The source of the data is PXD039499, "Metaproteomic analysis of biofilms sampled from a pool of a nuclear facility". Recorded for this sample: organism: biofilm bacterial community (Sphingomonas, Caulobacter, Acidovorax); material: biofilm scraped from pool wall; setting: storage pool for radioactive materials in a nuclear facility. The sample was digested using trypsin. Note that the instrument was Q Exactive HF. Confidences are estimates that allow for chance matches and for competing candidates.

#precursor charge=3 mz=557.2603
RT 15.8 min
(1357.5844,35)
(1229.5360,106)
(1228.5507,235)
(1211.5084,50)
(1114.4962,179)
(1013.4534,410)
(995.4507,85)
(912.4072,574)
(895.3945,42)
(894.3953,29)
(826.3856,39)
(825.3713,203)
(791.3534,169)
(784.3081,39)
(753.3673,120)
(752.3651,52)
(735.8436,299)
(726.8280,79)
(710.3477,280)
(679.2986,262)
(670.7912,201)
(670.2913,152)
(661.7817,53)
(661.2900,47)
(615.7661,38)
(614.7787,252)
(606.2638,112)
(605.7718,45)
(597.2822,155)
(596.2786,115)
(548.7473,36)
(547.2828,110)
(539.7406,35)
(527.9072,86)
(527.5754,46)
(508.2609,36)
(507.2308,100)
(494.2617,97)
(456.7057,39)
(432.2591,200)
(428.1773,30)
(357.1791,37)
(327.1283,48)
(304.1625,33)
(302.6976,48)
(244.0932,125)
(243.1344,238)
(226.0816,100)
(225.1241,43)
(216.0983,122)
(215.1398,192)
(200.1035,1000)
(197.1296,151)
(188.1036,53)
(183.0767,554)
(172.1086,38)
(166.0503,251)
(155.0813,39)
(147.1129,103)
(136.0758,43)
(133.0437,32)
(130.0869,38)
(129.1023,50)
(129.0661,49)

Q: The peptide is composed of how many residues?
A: It has 14 residues.

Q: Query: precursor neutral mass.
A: 1668.759 Da, where the mass equals 3 times (m/z − 1.00728).

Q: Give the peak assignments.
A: y1 (147.1129); y3 (432.2591); y4 (547.2828); y5 (710.3477); y6 (825.3713); y7 (912.4072); y7++ (456.7057); y8 (1013.4534); y8++ (507.2308); y9 (1114.4962); y10 (1228.5507); y10++ (614.7787); y11 (1357.5844); y11++ (679.2986); y12++ (735.8436); b2 (200.1035); y1-H2O (129.1023); y1-NH3 (130.0869); y7-H2O (894.3953); y7-NH3 (895.3945); y8-H2O (995.4507); y9-H2O++ (548.7473); y10-NH3 (1211.5084); y10-H2O++ (605.7718); y10-NH3++ (606.2638); y11-H2O++ (670.2913); y11-NH3++ (670.7912); y12-H2O++ (726.8280); y13-NH3++ (791.3534); b2-NH3 (183.0767); a2 (172.1086); internal-NT-CO (188.1036); internal-IE-CO (215.1398); internal-NT (216.0983); internal-IE-H2O (225.1241); internal-EN-H2O (226.0816); internal-IE (243.1344); internal-EN (244.0932); internal-IEN (357.1791); immonium Y (136.0758)

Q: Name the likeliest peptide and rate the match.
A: AQIENTTSDYDREK (confident, 99%)

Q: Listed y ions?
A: y1, y3, y4, y5, y6, y7, y8, y9, y10, y11 and y12.

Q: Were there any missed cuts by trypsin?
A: The enzyme failed to cut after R12, giving a count of 1.

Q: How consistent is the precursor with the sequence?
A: m/z (calc) = 557.2603; error = 0.0 ppm.

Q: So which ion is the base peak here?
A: The ion at m/z 200.1035 is b2, corresponding to the first 2 residues (AQ), charge 1+.